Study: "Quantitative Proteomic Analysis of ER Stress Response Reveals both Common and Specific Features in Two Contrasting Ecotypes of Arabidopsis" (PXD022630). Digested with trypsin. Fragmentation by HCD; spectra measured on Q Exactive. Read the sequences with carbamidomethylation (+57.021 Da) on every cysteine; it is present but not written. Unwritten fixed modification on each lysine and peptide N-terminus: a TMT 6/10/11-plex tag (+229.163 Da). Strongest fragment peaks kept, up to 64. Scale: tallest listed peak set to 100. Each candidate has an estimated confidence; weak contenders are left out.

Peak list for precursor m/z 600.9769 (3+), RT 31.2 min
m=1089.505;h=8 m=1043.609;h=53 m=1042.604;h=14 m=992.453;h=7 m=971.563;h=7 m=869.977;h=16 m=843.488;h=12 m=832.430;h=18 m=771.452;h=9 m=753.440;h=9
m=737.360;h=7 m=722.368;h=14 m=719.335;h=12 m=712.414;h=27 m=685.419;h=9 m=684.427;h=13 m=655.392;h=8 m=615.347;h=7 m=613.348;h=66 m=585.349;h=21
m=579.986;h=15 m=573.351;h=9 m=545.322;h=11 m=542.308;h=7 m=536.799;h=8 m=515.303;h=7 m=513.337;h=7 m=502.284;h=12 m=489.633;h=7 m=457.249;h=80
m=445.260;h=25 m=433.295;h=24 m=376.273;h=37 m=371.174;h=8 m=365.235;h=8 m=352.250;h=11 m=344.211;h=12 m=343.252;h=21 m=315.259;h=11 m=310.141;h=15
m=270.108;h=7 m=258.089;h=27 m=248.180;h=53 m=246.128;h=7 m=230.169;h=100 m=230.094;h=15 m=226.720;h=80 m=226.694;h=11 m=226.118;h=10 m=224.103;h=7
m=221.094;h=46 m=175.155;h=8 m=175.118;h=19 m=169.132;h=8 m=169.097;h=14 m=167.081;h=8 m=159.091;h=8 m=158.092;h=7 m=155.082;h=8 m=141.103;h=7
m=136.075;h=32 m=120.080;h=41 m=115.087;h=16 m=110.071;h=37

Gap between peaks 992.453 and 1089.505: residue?
For a gap of 97.052, the match is proline (P), with residue mass 97.053.

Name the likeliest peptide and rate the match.
NTPAVPCIFDPQGR (confidence 99%)

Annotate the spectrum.
230.169 → tag ion
457.249 → y4
613.348 → b4
120.080 → imm(F)
712.414 → b5
445.260 → b2
585.349 → a4
175.118 → y1
832.430 → y7
684.427 → a5
344.211 → b1
719.335 → y6
685.419 → a5 isotope
371.174 → internal PCI
1089.505 → y9
992.453 → y8
158.092 → y1-NH3
542.308 → b3

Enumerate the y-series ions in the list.
y1, y4, y6, y7, y8 and y9.

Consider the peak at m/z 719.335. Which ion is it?
Ion y6 is the peak at m/z 719.335: the last 6 residues (FDPQGR), charge 1+.